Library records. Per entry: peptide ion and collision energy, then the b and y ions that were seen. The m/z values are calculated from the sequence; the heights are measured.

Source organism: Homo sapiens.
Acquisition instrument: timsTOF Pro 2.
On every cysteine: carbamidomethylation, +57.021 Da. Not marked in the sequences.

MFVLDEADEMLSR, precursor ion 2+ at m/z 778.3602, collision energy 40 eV
262.151 <12.6> y2
279.116 <21.3> b2
375.235 <21.3> y3
378.185 <56.7> b3
491.269 <20.4> b4
506.276 <18.9> y4
606.296 <22.8> b5
635.318 <39.7> y5
735.338 <10.8> b6
750.345 <44.5> y6
806.375 <10.8> b7
821.382 <84.6> y7
921.402 <7.8> b8
950.425 <57.3> y8
1050.445 <6.0> b9
1065.452 <100.0> y9
1178.536 <75.7> y10
1181.485 <7.3> b10
1277.604 <9.0> y11
1424.673 <7.9> y12

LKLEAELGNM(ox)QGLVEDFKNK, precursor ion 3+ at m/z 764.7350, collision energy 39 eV
355.270 <44.8> b3
389.251 <37.3> y3
484.313 <50.2> b4
484.774 <46.8> b9^2
496.774 <63.2> y8^2
525.285 <44.8> y9^2
536.319 <35.8> y4
555.350 <31.3> b5
558.292 <51.8> b10^2
622.321 <51.2> b11^2
650.832 <49.2> b12^2
651.346 <65.7> y5
662.832 <50.7> y11^2
684.393 <38.3> b6
707.374 <59.7> b13^2
719.853 <52.7> y12^2
748.364 <100.0> y13^2
756.908 <38.3> b14^2
780.389 <26.9> y6
797.477 <24.4> b7
804.906 <33.3> y14^2
821.429 <45.3> b15^2
854.498 <23.4> b8
869.427 <25.9> y15^2
878.943 <18.4> b16^2
879.457 <56.7> y7
904.946 <34.3> y16^2
968.541 <30.3> b9
969.467 <84.1> y17^2
992.541 <24.4> y8
1026.009 <43.3> y18^2
1049.563 <42.3> y9
1115.577 <36.3> b10
1177.621 <27.9> y10
1324.657 <26.9> y11
1413.741 <37.3> b13

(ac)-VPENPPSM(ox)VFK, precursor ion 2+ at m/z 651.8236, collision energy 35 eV
294.181 <46.4> y2
676.330 <59.2> b6
724.370 <100.0> y6
821.423 <52.8> y7
910.398 <80.0> b8
1009.466 <51.2> b9
1156.534 <41.6> b10

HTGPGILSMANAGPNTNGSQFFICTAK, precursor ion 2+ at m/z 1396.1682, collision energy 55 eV
479.228 <64.5> y4
563.294 <70.3> b6
676.378 <100.0> b7
739.381 <75.2> y6
894.450 <39.7> b9
965.487 <9.1> b10
1150.567 <81.8> b12

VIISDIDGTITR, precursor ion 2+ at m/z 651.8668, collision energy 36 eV
213.160 <63.5> b2
326.244 <35.2> b3
389.251 <40.6> y3
413.276 <33.3> b4
490.298 <42.9> y4
528.303 <32.4> b5
547.320 <100.0> y5
662.347 <50.2> y6
775.431 <49.3> y7
890.458 <53.9> y8
977.490 <68.9> y9
1090.574 <53.9> y10
1203.658 <21.0> y11

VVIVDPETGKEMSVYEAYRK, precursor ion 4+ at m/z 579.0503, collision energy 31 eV
464.748 <44.4> y7^2
466.277 <25.6> y3
526.324 <48.9> b5
537.314 <36.3> y4
623.376 <25.6> b6
638.306 <48.9> y10^2
666.357 <49.8> y5
702.353 <65.5> y11^2
730.864 <43.9> y12^2
781.388 <35.9> y13^2
829.420 <52.9> y6
845.909 <37.2> y14^2
894.435 <100.0> y15^2
928.489 <29.6> y7
951.949 <40.8> y16^2
1001.483 <33.2> y17^2
1015.521 <30.1> y8
1146.561 <20.2> y9
1275.604 <15.2> y10

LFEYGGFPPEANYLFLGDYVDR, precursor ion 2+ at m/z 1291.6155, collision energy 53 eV
290.146 <55.7> y2
390.202 <55.0> b3
552.278 <50.0> y4
553.266 <35.0> b4
667.305 <56.4> y5
667.309 <82.1> b6
724.326 <59.3> y6
814.377 <100.0> b7
837.410 <59.3> y7
911.430 <41.4> b8
984.479 <35.7> y8
1097.563 <58.6> y9
1137.525 <42.1> b10
1208.562 <30.0> b11
1260.626 <31.4> y10
1374.669 <47.9> y11
1445.706 <34.3> y12
1485.668 <6.4> b13

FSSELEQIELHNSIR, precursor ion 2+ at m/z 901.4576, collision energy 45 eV
375.235 <65.1> y3
451.182 <70.8> b4
489.278 <100.0> y4
626.337 <39.6> y5
693.309 <57.6> b6
739.421 <53.8> y6
821.368 <54.7> b7
868.464 <44.3> y7
934.452 <90.6> b8
981.548 <50.0> y8
1109.606 <54.7> y9
1176.578 <32.1> b10
1238.649 <41.5> y10
1313.637 <46.2> b11

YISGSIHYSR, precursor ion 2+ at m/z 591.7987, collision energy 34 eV
262.151 <30.0> y2
277.155 <35.7> b2
364.187 <27.2> b3
425.214 <13.5> y3
508.240 <16.6> b5
562.273 <23.6> y4
675.357 <11.8> y5
758.383 <12.1> b7
762.389 <11.6> y6
819.411 <25.3> y7
906.443 <100.0> y8
921.446 <19.2> b8
1019.527 <13.7> y9

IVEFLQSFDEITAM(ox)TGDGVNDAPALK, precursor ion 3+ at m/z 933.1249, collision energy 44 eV
342.202 <100.0> b3
428.287 <70.4> y4
489.271 <32.2> b4
602.355 <93.2> b5
728.394 <47.5> y7
730.413 <69.5> b6
817.445 <63.6> b7
884.484 <72.0> y9
999.511 <44.1> y10
1056.532 <72.9> y11
1079.541 <30.5> b9
1157.580 <18.6> y12
1208.583 <24.6> b10
1304.615 <63.6> y13

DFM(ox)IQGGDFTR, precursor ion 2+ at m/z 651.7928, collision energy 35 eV
263.103 <21.5> b2
276.167 <24.5> y2
410.138 <69.4> b3
423.235 <23.4> y3
523.222 <20.5> b4
595.283 <6.6> y5
651.281 <19.2> b5
652.305 <54.0> y6
708.302 <20.5> b6
780.363 <100.0> y7
893.448 <59.6> y8
1027.419 <2.4> b9
1040.483 <12.2> y9

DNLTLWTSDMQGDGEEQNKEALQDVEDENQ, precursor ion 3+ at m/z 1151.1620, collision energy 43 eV
343.161 <49.5> b3
444.209 <30.4> b4
505.189 <43.3> y4
557.293 <30.9> b5
634.231 <47.9> y5
733.300 <40.7> y6
743.372 <33.5> b6
766.347 <39.7> y13^2
830.376 <44.3> y14^2
844.420 <41.2> b7
848.327 <39.2> y7
894.898 <50.0> y15^2
931.452 <26.8> b8
976.385 <23.7> y8
1046.479 <30.9> b9
1073.954 <45.4> y19^2
1089.469 <15.0> y9
1137.983 <52.1> y20^2
1146.490 <100.0> b20^2
1177.519 <21.7> b10
1182.008 <38.7> b21^2
1238.550 <32.5> b22^2
1289.549 <40.7> y11
1302.580 <28.9> b23^2
1355.057 <28.9> y24^2
1360.093 <4.6> b24^2
1362.599 <46.9> b12
1409.627 <52.1> b25^2
1448.097 <40.7> y25^2
1596.183 <37.1> b28^2

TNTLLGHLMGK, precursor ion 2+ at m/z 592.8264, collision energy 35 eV
317.146 <38.7> b3
448.259 <46.9> y4
585.318 <45.9> y5
642.339 <56.2> y6
737.394 <28.9> b7
755.423 <100.0> y7
850.478 <27.8> b8
868.507 <50.0> y8
969.555 <70.6> y9